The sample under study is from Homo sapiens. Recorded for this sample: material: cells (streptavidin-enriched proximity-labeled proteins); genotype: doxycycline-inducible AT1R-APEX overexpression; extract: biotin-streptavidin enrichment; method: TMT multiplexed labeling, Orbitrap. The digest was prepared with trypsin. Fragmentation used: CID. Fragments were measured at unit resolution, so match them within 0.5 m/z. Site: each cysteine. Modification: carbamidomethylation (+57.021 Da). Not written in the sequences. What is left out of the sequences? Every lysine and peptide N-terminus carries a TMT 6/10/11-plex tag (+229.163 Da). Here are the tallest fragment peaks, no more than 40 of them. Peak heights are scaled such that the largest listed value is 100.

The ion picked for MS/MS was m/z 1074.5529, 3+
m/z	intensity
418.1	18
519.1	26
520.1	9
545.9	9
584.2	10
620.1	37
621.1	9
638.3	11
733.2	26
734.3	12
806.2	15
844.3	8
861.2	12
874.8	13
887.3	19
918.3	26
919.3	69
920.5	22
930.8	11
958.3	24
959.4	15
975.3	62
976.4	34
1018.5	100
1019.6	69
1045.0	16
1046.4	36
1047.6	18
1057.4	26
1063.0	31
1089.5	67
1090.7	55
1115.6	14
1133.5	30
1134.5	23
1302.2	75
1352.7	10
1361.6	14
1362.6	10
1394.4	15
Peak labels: 418.1 [y3 +DQR], 519.1 [y4 +T], 620.1 [y5 +T], 733.2 [y6 +L], 861.2 [y7 +Q], 918.3 [y8 +G], 975.3 [y9 +G], 1046.4 [y10 +A], 1133.5 [y11 +S], 1361.6 [y13 +DL], 638.3 [b3 +YMN], 806.2 [b5 +PA], 919.3 [b6 +I], 1089.5 [b8 +VA], 874.8 [b14++], 930.8 [b15++ +I], 1045.0 [b17++ +DL], 844.3 [y7-NH3], 958.3 [y9-NH3], 1018.5 [b7 or y19++], 520.1 [y4 isotope], 621.1 [y5 isotope], 734.3 [y6 isotope], 920.5 [b6 isotope], 959.4 [y9-NH3 isotope], 976.4 [y9 isotope], 1047.6 [y10 isotope], 1090.7 [b8 isotope], 1134.5 [y11 isotope], 1362.6 [y13 isotope]
Best hit: YMNPAIVAPDAFDIIDLSAGGQLTTDQR
Conf.: secure, 99%
Modifications: only the fixed ones
Formula: C139[13C]4H226N35[15N]O46S
Calculated mass: 3220.6277 Da
Explained intensity: 75%
Backbone bonds with an ion: 15 of 27
Protein: Ras GTPase-activating-like protein IQGAP1 (IQGAP1, P46940)
Protein positions: 1195-1222
Observed mass: 3220.637 Da
Order not shown by the fragments: Y1-N3, P4-A5, V7-A8, P9-I14, D16-L17, D26-R28